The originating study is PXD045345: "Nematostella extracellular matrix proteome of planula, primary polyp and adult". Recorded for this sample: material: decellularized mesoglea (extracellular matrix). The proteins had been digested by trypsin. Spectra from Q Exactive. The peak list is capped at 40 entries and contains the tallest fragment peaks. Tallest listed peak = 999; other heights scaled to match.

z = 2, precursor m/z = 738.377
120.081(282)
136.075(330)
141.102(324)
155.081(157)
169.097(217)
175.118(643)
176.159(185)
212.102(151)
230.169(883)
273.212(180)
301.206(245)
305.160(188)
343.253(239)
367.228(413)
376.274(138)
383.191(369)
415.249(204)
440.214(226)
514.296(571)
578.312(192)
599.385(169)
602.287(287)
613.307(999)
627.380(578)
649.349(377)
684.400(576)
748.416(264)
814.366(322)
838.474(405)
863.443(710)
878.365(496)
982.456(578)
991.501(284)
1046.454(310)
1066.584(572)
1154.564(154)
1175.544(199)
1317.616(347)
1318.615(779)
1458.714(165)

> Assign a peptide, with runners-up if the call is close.
* [+229.1629]-ANYAVDQYFR, probability 99%

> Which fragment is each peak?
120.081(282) [immonium F]
136.075(330) [immonium Y]
141.102(324) [?]
155.081(157) [?]
169.097(217) [?]
175.118(643) [y1+]
176.159(185) [?]
212.102(151) [?]
230.169(883) [whole tag]
273.212(180) [a1+]
301.206(245) [b1+]
305.160(188) [y2-NH3+]
343.253(239) [?]
367.228(413) [?]
376.274(138) [?]
383.191(369) [?]
415.249(204) [b2+]
440.214(226) [?]
514.296(571) [?]
578.312(192) [b3+]
599.385(169) [?]
602.287(287) [?]
613.307(999) [y4+]
627.380(578) [?]
649.349(377) [b4+]
684.400(576) [?]
748.416(264) [b5+]
814.366(322) [?]
838.474(405) [?]
863.443(710) [b6+]
878.365(496) [?]
982.456(578) [?]
991.501(284) [b7+]
1046.454(310) [?]
1066.584(572) [?]
1154.564(154) [b8+]
1175.544(199) [y9+]
1317.616(347) [?]
1318.615(779) [?]
1458.714(165) [?]

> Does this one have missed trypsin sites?
No.

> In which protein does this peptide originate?
Uncharacterized protein (NEMVEDRAFT_v1g226879, A7S667), residues 706 to 715.

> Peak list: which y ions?
y1, y4 and y9.

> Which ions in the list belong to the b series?
b1, b2, b3, b4, b5, b6, b7 and b8.